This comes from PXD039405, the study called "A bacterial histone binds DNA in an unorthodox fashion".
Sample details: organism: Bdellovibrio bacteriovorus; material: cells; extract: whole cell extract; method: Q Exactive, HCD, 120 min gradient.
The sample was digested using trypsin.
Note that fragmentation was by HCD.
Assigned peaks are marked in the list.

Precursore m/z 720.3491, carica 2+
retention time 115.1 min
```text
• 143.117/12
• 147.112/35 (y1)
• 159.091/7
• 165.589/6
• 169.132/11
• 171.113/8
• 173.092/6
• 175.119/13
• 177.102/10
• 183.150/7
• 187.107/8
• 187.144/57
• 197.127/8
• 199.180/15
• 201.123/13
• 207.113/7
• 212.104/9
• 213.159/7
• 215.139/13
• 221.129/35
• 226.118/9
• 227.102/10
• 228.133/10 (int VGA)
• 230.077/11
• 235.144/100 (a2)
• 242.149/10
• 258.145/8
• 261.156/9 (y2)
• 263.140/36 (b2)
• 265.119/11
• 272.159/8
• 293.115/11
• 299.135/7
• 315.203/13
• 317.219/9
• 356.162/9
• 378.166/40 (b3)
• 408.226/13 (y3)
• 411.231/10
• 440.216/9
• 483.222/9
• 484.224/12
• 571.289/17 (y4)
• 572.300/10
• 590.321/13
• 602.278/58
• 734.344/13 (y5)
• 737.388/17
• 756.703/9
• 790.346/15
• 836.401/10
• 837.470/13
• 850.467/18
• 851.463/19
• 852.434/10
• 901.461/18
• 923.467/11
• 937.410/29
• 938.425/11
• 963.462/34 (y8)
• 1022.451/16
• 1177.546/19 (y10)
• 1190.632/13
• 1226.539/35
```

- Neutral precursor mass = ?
  Take the m/z, subtract 1.00728, multiply what remains by 2, and you get 1438.684 Da.

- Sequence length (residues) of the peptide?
  Number of residues: 12.

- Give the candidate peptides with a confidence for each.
  YVDVGATYYFNK
Confidence: firm

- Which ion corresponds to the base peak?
  Peak at m/z 235.144, assigned a2: the first 2 residues (YV), charge 1+, minus CO.

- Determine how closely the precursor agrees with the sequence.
  From the calculated m/z, 720.3457, an error of +4.7 ppm follows.

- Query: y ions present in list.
  y1, y2, y3, y4, y5, y8 and y10.